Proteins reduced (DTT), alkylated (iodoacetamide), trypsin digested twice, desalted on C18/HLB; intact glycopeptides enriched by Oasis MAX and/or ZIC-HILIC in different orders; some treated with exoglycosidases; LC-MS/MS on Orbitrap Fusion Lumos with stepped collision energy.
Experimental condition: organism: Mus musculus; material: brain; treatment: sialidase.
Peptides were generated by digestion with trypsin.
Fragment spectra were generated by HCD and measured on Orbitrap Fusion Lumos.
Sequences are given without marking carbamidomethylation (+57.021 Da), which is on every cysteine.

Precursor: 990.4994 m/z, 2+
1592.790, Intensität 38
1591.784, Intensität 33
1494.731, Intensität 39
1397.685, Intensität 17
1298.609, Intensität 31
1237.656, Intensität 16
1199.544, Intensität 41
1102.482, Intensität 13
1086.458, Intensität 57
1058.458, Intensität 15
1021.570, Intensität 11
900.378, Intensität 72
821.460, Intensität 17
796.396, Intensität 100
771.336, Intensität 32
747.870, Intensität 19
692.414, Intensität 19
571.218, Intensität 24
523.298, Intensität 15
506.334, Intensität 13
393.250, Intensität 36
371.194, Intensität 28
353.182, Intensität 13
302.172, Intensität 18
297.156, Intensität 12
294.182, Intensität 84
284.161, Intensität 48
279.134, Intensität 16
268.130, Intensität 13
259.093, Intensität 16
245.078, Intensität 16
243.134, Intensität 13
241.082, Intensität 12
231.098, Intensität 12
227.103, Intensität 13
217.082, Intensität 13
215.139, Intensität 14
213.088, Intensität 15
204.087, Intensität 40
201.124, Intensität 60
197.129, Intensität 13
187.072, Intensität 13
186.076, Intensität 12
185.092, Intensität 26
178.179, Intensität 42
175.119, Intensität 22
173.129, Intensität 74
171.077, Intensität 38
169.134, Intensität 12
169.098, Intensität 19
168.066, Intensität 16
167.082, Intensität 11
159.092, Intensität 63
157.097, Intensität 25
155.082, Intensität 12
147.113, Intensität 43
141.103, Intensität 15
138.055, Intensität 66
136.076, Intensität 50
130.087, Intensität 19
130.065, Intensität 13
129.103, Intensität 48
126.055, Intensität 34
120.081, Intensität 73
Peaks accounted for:
y1 +K	147.113
y2 +F	294.182
y3 +V	393.250
y4 +I	506.334
y5 +W	692.414
y6 +E	821.460
y8 +TV	1021.570
y10 +TD	1237.656
y11 +C	1397.685
y12 +P	1494.731
y12²⁺	747.870
y13 +P	1591.784
y13²⁺	796.396
b2 +SL	201.124
b3 +T	302.172
y1-H2O	129.103
y1-NH3	130.087
b3-H2O	284.161
b4-H2O	371.194
a2	173.129
internal-SP-CO	157.097
internal-SP-H2O	167.082
internal-SP	185.092
internal-LT-H2O	197.129
internal-LT	215.139
internal-TD	217.082
internal-PPCTD	571.218
imm F	120.081
imm W	159.092
y13 iso1	1592.790
Peptide matches: {"SLTSPPCTDTVEWIVFK": "confident"}
Mods: only the fixed ones | Chemical formula: C90H138N20O28S | Monoisotopic mass: 1978.9710 Da | Mass error: +6.7 ppm | Cleavages seen: 13 of 16 | Taxon: Mus musculus | Observed mass: 1978.984 Da | Order not shown by the fragments: S1-L2, T8-D9, T10-V11